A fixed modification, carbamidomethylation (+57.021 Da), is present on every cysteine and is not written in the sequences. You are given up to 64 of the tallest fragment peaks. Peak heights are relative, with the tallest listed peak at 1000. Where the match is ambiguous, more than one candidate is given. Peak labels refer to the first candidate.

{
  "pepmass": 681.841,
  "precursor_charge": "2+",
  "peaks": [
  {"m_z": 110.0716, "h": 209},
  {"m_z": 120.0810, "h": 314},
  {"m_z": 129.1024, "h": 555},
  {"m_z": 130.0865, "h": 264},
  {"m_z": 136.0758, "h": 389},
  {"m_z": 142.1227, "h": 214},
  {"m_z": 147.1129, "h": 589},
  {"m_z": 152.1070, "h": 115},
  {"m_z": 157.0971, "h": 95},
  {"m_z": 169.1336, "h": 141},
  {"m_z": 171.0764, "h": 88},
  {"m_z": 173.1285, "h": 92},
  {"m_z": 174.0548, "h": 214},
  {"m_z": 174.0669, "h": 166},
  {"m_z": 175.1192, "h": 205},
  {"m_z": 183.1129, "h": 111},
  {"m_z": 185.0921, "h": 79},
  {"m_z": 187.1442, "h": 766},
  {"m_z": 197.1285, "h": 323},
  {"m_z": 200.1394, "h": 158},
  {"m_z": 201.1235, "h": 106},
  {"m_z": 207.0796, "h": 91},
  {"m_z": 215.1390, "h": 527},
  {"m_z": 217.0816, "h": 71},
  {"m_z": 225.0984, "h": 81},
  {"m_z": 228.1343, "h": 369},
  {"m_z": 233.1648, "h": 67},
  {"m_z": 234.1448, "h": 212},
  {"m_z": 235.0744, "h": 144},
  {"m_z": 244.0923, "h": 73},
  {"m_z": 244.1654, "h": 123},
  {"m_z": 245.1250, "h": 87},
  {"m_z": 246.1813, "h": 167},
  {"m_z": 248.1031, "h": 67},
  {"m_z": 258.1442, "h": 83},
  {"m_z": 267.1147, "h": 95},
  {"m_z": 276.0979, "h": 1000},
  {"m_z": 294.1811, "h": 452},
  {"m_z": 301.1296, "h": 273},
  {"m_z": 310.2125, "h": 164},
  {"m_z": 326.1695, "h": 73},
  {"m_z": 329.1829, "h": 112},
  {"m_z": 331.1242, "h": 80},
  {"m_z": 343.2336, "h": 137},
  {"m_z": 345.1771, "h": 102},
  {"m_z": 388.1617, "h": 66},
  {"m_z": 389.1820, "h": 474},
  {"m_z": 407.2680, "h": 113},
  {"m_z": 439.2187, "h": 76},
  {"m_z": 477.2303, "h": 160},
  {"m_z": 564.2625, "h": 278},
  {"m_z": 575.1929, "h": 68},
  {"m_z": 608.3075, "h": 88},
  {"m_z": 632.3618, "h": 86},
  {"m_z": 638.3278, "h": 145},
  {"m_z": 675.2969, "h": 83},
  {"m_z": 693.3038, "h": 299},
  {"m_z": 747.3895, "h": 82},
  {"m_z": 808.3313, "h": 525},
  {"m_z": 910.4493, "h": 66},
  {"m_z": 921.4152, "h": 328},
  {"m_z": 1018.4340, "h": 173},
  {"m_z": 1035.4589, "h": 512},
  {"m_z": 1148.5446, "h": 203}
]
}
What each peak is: y1 +K = 147.1129; y2 +S = 234.1448; y4 +NE = 477.2303; y5 +S = 564.2625; y6 +E = 693.3038; y7 +D = 808.3313; y8 +L = 921.4152; y9 +N = 1035.4589; y10 +I = 1148.5446; b2 +LT = 215.1390; y1-18 = 129.1024; y1-17 = 130.0865; y3-18 = 345.1771; y6-18 = 675.2969; y9-17 = 1018.4340; b2-18 = 197.1285; b3-18 = 310.2125; a2 = 187.1442; IN-28 internal = 200.1394; ES internal = 217.0816; IN internal = 228.1343; NE internal = 244.0923; TIN internal = 329.1829; ESN internal = 331.1242
Call: LTINLDESNESK
Confidence: near certain, 99%
Not ruled out: none
Modifications: none
Formula: C56H95N15O24
Residues whose order the peaks leave open: L1-T2, N9-E10

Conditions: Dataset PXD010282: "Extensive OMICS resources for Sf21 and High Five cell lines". The study covers Spodoptera frugiperda and Trichoplusia ni. Recorded for this sample: strain: Sf21; material: cells; extract: tryptic peptides, high pH reversed-phase prefractionated; method: MaxQuant Andromeda peak list, HCD FTMS. Peptides were produced with trypsin as the protease. Where isotope peaks gave a fragment's charge, it was converted to its singly charged m/z.